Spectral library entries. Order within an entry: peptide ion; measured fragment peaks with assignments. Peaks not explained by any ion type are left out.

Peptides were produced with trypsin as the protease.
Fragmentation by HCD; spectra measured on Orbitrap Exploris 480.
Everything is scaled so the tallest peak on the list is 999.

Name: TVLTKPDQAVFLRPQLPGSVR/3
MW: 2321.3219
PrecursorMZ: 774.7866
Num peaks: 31
120.082 14 Imm-F
173.129 172 a2
175.120 43 y1
187.147 31 int LT-CO
201.124 207 b2
212.141 13 int TK-H2O
215.141 43 int LT
230.151 150 int TK
314.210 81 b3
325.227 24 int LTK-H2O
327.206 11 int TKP
343.238 28 int LTK
397.250 32 b4-H2O
415.257 76 b4
543.353 12 b5
635.376 12 y11(2+)
708.079 131 y19(3+)
720.437 16 y13(2+)
735.427 14 b13(2+)
741.106 16 y20(3+)
768.785 44 p-H2O(3+)
784.461 121 y14(2+)
841.973 37 y15(2+)
853.486 38 y8
881.986 25 y16-NH3(2+)
890.505 999 y16(2+)
954.551 171 y17(2+)
996.566 15 y18-NH3(2+)
1005.073 199 y18(2+)
1053.598 11 b10
1061.627 134 y19(2+)
Match confidence: 99%